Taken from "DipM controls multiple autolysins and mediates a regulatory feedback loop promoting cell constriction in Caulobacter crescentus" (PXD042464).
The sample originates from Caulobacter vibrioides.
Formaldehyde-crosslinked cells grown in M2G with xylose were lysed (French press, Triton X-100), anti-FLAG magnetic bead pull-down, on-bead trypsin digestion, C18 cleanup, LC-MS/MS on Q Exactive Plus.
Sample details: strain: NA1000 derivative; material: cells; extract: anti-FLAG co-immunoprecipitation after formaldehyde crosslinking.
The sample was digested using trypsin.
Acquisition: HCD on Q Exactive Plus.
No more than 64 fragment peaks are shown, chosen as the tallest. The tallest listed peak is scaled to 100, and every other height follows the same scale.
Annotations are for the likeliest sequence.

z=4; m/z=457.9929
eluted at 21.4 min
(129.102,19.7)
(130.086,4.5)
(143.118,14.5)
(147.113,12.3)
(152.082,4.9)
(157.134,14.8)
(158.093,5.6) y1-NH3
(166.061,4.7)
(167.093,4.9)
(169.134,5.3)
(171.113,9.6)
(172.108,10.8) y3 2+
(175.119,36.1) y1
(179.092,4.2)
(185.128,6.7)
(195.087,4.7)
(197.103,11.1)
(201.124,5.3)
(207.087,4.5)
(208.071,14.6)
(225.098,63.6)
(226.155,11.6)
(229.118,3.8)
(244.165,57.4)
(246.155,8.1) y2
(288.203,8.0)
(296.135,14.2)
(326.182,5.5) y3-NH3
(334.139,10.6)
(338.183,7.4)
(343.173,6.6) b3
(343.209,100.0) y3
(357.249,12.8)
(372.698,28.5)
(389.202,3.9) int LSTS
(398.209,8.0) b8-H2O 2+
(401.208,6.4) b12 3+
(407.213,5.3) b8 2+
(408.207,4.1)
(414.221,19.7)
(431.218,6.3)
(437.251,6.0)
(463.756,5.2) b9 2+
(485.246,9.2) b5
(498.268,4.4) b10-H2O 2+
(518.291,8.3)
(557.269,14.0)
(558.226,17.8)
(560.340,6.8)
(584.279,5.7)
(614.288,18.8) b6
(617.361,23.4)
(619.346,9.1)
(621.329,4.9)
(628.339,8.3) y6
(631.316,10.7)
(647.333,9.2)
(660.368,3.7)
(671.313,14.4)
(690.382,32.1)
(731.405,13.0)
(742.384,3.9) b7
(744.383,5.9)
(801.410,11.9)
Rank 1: RDAAAEKALSTSGLDPAR
How sure: 0.99
Modified residues: none; Formula: C75H129N25O28; Monoisotopic mass: 1827.9439 Da; Matched intensity: 29%; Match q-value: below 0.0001; Protein's organism: Caulobacter vibrioides; Order taken from the database: R1-A3, S10-S12, G13-D15
Likely co-fragmented peptide: LGPEEITR [z=2] - b2 (171.113), y4 (518.291), y5 (647.333), y6 (744.383), y7 (801.410)